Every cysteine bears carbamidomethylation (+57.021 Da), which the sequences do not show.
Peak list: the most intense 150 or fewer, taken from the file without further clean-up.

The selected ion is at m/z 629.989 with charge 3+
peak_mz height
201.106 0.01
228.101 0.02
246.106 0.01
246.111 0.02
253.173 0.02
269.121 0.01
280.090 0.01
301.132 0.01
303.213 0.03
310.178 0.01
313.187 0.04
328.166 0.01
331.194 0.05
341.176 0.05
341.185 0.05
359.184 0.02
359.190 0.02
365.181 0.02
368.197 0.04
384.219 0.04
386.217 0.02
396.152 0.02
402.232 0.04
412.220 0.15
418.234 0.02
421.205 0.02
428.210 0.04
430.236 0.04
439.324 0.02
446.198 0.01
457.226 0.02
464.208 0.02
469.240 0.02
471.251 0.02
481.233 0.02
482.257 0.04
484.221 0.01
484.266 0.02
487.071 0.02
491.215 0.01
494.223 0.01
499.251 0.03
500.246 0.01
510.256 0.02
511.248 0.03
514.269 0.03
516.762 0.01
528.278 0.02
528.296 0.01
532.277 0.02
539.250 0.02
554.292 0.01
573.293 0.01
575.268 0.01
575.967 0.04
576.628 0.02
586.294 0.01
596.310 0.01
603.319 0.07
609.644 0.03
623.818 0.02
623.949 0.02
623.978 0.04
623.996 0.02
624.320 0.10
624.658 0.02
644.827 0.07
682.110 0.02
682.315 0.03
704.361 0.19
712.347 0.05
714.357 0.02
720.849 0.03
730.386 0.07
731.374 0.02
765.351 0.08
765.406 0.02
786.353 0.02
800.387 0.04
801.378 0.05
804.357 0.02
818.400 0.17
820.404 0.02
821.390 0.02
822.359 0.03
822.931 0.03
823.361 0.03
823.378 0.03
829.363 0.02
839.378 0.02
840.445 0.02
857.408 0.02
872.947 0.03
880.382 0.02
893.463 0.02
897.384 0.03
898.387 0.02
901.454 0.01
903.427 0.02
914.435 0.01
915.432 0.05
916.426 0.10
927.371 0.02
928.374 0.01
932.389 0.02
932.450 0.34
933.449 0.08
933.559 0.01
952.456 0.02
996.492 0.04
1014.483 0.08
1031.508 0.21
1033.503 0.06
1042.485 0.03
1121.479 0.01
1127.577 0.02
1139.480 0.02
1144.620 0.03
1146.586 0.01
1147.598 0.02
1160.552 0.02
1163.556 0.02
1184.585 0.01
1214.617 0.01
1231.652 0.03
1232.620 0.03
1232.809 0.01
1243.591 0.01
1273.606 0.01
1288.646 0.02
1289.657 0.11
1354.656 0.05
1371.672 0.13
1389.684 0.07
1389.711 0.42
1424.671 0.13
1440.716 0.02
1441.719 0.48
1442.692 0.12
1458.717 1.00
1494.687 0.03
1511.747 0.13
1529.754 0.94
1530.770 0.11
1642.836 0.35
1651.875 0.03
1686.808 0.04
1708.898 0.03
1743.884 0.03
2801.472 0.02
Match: no reliable match

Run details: Peptides were produced with trypsin as the protease. Instrument | timsTOF Pro.